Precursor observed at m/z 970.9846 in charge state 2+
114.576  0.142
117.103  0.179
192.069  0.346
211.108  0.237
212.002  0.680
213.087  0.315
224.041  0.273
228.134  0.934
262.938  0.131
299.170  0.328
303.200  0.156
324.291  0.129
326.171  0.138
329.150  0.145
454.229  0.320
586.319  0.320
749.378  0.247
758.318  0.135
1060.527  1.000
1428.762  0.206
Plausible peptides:
  VQAEPDLQPVDYPADGVK 0.90
Share of listed intensity explained: 63% | From protein: Cephalosporin-C deacetylase (cah, P94388) | Organism: Bacillus subtilis | Neutral mass: 1939.955 Da
Assignments:
m/z 211.108: b2-NH3
m/z 213.087: int(PD)
m/z 228.134: b2
m/z 299.170: b3
m/z 303.200: y3
m/z 326.171: int(PDL)
m/z 454.229: int(PDLQ)
m/z 586.319: y6
m/z 749.378: y7
m/z 1060.527: y10

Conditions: Sample origin: Bacillus subtilis subsp. subtilis str. 168. Conditions of this sample: strain: 168. The protease here was trypsin. For these measurements the instrument was Q Exactive.